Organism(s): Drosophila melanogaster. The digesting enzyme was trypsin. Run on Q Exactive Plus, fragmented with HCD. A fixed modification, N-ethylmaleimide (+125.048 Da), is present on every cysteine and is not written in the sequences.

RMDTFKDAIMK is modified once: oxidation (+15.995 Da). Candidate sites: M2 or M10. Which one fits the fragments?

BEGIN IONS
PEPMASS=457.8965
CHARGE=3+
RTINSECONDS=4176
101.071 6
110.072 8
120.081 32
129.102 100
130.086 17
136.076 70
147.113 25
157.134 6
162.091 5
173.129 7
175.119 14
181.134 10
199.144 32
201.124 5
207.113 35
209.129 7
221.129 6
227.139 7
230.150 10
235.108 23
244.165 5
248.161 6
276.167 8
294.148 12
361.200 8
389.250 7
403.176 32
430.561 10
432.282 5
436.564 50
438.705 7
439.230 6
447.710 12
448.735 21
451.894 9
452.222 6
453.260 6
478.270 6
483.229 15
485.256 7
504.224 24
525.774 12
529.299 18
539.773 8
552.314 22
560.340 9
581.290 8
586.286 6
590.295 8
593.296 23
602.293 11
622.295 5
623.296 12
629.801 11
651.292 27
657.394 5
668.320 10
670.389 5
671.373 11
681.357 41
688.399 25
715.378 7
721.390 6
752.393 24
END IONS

Localized to M10: RMDTFKDAIM[Oxidation]K. Localization to M10 is in line with b3+ at 403.176, b4+ at 504.224 and b5+ at 651.292; localization to M2 is not.

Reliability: firm
Ion assignments: 120.081 is imm. F, 129.102 is y1-H2O+, 130.086 is y1-NH3+, 147.113 is y1+, 230.150 is y2-CH4SO+, 294.148 is y2+, 361.200 is y6++, 403.176 is b3+, 436.564 is precursor-CH4SO+++, 438.705 is b7-H2O++, 447.710 is b7++, 451.894 is precursor-H2O+++, 452.222 is precursor-NH3+++, 453.260 is y8-CH4SO++, 478.270 is y4+, 483.229 is b8++, 485.256 is y8++, 504.224 is b4+, 529.299 is y5-CH4SO+, 539.773 is b9++, 593.296 is y5+, 623.296 is a5+, 651.292 is b5+, 657.394 is y6-CH4SO+, 721.390 is y6+